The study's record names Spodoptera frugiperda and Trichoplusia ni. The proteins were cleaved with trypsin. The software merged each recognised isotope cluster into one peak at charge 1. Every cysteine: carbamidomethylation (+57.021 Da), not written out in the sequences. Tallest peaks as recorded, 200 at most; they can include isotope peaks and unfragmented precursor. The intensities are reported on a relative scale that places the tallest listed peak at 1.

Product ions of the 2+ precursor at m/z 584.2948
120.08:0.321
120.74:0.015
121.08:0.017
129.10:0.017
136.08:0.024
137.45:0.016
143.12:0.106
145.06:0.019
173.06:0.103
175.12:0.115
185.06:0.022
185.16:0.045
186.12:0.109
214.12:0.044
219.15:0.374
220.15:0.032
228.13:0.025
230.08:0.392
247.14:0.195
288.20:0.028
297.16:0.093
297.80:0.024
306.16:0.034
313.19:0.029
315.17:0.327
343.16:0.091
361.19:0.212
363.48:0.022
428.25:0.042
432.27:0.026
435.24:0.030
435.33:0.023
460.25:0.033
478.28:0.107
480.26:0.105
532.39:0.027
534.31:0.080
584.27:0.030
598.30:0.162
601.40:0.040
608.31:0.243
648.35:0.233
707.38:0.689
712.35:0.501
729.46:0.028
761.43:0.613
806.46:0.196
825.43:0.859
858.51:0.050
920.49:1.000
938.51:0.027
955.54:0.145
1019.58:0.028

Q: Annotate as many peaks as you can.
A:
- 136.08: Y immonium
- 175.12: y1
- 230.08: b2
- 315.17: a3
- 343.16: b3
- 712.35: y5
- 825.43: y6
- 938.51: y7

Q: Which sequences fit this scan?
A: NDIITLCYR
Confidence in the match: high

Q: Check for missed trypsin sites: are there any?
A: The peptide contains none.

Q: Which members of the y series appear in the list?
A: y1, y5, y6 and y7.

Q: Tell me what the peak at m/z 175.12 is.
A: What appears at m/z 175.12 is y1, namely the last residue (R), charge 1+.

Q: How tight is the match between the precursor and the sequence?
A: The theoretical m/z is 584.2950, which gives an error of -0.3 ppm.